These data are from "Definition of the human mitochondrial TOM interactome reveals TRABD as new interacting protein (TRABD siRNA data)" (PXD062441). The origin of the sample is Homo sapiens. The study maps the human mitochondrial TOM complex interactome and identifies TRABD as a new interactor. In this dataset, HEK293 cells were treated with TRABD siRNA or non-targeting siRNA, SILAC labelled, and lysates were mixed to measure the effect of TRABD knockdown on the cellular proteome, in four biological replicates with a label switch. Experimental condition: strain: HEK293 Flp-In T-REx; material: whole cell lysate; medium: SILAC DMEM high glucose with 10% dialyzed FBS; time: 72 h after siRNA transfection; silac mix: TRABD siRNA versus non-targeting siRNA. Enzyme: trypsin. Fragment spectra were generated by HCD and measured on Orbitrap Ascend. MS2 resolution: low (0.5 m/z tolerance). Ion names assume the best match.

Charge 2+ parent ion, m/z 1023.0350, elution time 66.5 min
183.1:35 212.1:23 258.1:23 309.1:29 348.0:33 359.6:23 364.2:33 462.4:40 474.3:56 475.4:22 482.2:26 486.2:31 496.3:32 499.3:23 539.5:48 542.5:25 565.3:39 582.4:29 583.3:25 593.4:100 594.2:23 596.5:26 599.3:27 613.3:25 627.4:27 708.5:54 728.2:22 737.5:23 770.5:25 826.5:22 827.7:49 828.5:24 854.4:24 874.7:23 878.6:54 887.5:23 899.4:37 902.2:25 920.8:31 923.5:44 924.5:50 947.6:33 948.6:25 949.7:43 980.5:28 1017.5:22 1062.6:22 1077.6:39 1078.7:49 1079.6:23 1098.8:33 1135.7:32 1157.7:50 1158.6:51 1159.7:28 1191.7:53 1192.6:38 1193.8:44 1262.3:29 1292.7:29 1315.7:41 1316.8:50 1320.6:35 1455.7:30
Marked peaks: y4 496.3 | y5 +P 593.4 | y6 +D 708.5 | y8 +GI 878.6 | y10 +AL 1062.6 | y11 +E 1191.7 | y11++ 596.5 | y12 +T 1292.7 | y13 +Y 1455.7 | b7 854.4 | y3-H2O 364.2 | a7 826.5 | y5 isotope 594.2 | y11 isotope 1192.6
Ranking: {"LAYELYTEALGIDPNNIK(+8)": "99%"}
Mods: a heavy SILAC label on K18
Formula: C87[13C]6H145N19[15N]2O30
Error: -2.6 ppm
Intensity explained: 25%
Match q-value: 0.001
Neutral mass: 2044.055 Da
Order not shown by the fragments: L1-L5, A9-L10, G11-I12, N15-K18